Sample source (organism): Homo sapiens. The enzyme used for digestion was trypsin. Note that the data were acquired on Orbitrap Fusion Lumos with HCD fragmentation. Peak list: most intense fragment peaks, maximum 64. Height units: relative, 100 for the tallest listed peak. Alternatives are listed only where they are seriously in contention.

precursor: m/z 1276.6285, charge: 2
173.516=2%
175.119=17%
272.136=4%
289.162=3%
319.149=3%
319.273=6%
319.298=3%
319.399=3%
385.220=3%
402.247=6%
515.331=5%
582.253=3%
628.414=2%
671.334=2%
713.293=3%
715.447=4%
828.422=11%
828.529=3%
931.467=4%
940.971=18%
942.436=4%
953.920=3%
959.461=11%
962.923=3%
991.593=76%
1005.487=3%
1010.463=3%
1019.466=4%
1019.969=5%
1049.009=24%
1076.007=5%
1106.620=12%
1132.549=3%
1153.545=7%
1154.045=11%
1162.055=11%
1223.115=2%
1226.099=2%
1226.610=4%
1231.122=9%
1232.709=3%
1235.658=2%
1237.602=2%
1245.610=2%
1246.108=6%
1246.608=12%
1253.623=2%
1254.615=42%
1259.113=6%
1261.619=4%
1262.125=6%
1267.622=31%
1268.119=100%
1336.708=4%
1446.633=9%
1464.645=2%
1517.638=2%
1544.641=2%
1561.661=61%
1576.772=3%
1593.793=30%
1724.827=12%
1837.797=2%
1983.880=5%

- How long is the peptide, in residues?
  A total of 21 residues.

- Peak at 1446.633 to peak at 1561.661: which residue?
  With a residue mass of 115.027, aspartate (D) matches the gap of 115.028.

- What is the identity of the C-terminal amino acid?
  R, arginine.

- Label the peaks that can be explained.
  y1 = 175.119; y2 = 289.162; y3 = 402.247; y4 = 515.331; y5 = 628.414; y6 = 715.447; y7 = 828.529; y8 = 991.593; y9 = 1106.620; y10 = 1235.658; y11 = 1336.708; y13 = 1593.793; y14 = 1724.827; y15^2 = 940.971; y16^2 = 1005.487; y17^2 = 1049.009; y19^2 = 1162.055; y20^2 = 1226.099; b7 = 828.422; b8 = 959.461; b12 = 1446.633; b13 = 1561.661; b15 = 1837.797; b16^2 = 962.923; b17^2 = 1019.466; b18^2 = 1076.007; b19^2 = 1132.549; y2-NH3 = 272.136; y3-NH3 = 385.220; y13-NH3 = 1576.772; y19-NH3^2 = 1153.545; b8-NH3 = 942.436; b13-NH3 = 1544.641; b16-H2O^2 = 953.920; b17-H2O^2 = 1010.463; a8 = 931.467; p-H2O^2 = 1267.622; p-NH3^2 = 1268.119; b17^2 13C = 1019.969; y19-NH3^2 13C = 1154.045; y20^2 13C = 1226.610

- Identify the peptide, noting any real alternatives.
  {"TKPESERMPC(cam)TEDYLSLILNR": "99%"}

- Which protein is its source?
  Albumin (ALB, P02769, Bos taurus), residues 462 to 482.